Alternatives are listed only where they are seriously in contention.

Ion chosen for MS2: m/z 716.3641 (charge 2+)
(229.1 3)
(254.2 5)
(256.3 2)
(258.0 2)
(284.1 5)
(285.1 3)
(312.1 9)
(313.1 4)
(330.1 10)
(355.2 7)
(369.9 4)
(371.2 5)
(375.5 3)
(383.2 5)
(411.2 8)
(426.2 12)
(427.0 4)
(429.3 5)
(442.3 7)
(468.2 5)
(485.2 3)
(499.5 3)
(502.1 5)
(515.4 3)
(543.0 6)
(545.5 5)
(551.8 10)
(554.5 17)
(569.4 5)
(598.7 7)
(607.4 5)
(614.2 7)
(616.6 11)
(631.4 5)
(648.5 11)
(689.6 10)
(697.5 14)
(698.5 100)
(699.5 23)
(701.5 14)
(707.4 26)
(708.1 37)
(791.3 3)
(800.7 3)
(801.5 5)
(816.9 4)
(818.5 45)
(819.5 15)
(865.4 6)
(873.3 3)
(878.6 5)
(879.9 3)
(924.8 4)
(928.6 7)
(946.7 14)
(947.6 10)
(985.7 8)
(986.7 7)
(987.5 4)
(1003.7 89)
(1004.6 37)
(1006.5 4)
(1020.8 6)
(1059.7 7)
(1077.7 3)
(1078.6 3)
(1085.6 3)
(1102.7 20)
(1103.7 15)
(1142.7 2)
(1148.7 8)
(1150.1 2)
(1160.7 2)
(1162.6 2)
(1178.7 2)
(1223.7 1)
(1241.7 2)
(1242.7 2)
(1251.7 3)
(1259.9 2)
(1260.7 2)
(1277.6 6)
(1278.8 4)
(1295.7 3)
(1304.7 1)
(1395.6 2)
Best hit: EAEVGQTYQATVK[+8.0142] 0.99
Elemental formula: C55[13C]6H98N14[15N]2O23; Theoretical neutral mass: 1430.7133 Da; Mass error: +0.3 ppm; Protein match: Polyribonucleotide nucleotidyltransferase (pnp, A6QGH3); Protein's organism: Staphylococcus aureus; Measured neutral mass: 1430.714 Da
Fragment annotation:
y2: 254.2
b3-H2O: 312.1
b3: 330.1
y3: 355.2
b4-H2O: 411.2
y4: 426.2
b4: 429.3
b5-H2O: 468.2
y10++: 551.8
y5: 554.5
y11++: 616.6
b7-H2O: 697.5
precursor-H2O++: 707.4
y7-NH3: 801.5
y7: 818.5
y7 M+1: 819.5
b8: 878.6
y8-H2O: 928.6
y8: 946.7
y8 M+1: 947.6
y9-H2O: 985.7
y9: 1003.7
y9 M+1: 1004.6
b9: 1006.5
b10-H2O: 1059.7
b10: 1077.7
y10-NH3: 1085.6
y10: 1102.7
y10 M+1: 1103.7
b11-H2O: 1160.7
b11: 1178.7
b12-NH3: 1260.7
b12: 1277.6
b12 M+1: 1278.8

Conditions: Sample: Staphylococcus aureus subsp. aureus str. Newman. Conditions of this sample: strain: Newman; material: cells; medium: chemically defined medium without methionine; treatment: methionine addition after methionine deprivation; dose: 10 mM methionine. Protease: trypsin. MS2 resolution: low (0.5 m/z tolerance).